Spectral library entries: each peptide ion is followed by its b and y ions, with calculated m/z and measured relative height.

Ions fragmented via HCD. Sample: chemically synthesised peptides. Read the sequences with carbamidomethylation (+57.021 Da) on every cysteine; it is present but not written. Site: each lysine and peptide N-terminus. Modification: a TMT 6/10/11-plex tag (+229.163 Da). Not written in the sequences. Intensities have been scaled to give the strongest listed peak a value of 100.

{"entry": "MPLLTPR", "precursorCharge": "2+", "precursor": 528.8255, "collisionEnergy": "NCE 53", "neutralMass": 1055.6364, "mz": [175.119, 272.172, 361.211, 373.219, 458.263, 486.303, 571.348, 599.388, 684.432, 696.440], "relInt": [38, 35, 100, 4, 30, 4, 41, 3, 4, 7], "label": ["y1", "y2", "b1", "y3", "b2", "y4", "b3", "y5", "b4", "y6"]}

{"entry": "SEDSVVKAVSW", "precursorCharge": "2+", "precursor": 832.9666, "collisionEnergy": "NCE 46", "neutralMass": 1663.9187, "mz": [205.097, 292.129, 317.202, 446.245, 561.272, 602.353, 637.871, 648.304, 747.372, 819.493, 846.441, 918.561], "relInt": [5, 4, 18, 19, 100, 18, 3, 75, 47, 4, 22, 2], "label": ["y1", "y2", "b1", "b2", "b3", "b7^2+", "b8^2+", "b4", "b5", "y5", "b6", "y6"]}

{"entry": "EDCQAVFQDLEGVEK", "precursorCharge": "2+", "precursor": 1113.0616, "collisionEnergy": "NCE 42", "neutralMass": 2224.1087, "mz": [359.213, 376.276, 474.240, 505.318, 604.387, 634.270, 661.408, 762.329, 790.451, 833.366, 903.535, 932.435, 1018.562, 1079.503, 1146.620, 1207.562, 1293.689, 1322.588], "relInt": [43, 69, 100, 39, 9, 36, 32, 75, 10, 76, 13, 33, 5, 9, 2, 2, 4, 9], "label": ["b1", "y1", "b2", "y2", "y3", "b3", "y4", "b4", "y5", "b5", "y6", "b6", "y7", "b7", "y8", "b8", "y9", "b9"]}

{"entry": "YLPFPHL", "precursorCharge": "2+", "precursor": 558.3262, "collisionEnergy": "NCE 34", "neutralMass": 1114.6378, "mz": [269.161, 366.214, 393.234, 492.779, 506.318, 603.370, 610.335, 750.439, 847.492], "relInt": [14, 29, 8, 16, 39, 6, 3, 100, 1], "label": ["y2", "y3", "b1", "b6^2+", "b2", "b3", "y5", "b4", "b5"]}

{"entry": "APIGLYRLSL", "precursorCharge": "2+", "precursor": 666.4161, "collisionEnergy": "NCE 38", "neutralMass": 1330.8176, "mz": [132.102, 219.134, 301.207, 332.218, 398.260, 488.319, 500.811, 511.344, 516.316, 557.353, 568.366, 600.869, 651.382, 681.450, 764.466, 821.488, 844.513, 934.572, 1031.625], "relInt": [3, 11, 100, 2, 4, 3, 27, 10, 4, 4, 18, 9, 5, 31, 2, 11, 6, 4, 56], "label": ["y1", "y2", "b1", "y3", "b2", "y4", "b7^2+", "b3", "y9^2+", "b8^2+", "b4", "b9^2+", "y5", "b5", "y6", "y7", "b6", "y8", "y9"]}

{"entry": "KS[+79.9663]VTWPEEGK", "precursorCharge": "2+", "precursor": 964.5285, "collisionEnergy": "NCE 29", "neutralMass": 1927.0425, "mz": [376.276, 433.297, 562.340, 587.428, 691.382, 788.435, 974.514, 1075.562, 1140.622, 1174.631], "relInt": [19, 45, 21, 34, 3, 100, 27, 21, 12, 14], "label": ["y1", "y2", "y3", "b1", "y4", "y5", "y6", "y7", "b5", "y8"]}

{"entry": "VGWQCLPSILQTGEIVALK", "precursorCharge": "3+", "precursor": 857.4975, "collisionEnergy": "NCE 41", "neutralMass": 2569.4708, "mz": [329.239, 376.276, 386.260, 489.360, 560.397, 572.339, 659.465, 700.398, 772.549, 860.429, 901.592, 958.613, 973.513, 1059.661, 1070.565, 1157.598, 1270.682, 1383.766], "relInt": [19, 100, 20, 64, 75, 33, 56, 59, 14, 97, 5, 14, 83, 7, 5, 26, 16, 9], "label": ["b1", "y1", "b2", "y2", "y3", "b3", "y4", "b4", "y5", "b5", "y6", "y7", "b6", "y8", "b7", "b8", "b9", "b10"]}